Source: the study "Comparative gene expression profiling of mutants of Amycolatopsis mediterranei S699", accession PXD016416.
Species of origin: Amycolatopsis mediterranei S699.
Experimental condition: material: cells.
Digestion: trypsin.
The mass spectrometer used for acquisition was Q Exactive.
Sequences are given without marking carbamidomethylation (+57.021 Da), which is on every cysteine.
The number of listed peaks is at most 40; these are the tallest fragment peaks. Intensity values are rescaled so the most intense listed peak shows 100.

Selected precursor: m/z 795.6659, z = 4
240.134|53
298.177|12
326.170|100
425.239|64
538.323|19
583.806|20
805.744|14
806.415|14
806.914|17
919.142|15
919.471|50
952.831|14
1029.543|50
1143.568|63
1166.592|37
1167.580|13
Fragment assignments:
* 1029.54 = y12
* 1166.59 = y13 +H
* 583.81 = y13 2+
* 806.42 = y17 2+
* 1143.57 = y23 2+
* 919.14 = y27 3+
* 326.17 = b3 +DPL
* 425.24 = b4 +V
* 538.32 = b5 +L
* 298.18 = a3
* 806.91 = y17 2+ isotope
Interpretation: DPLVLVEKPDSFDIFANLHGGGVSGQAGALR, low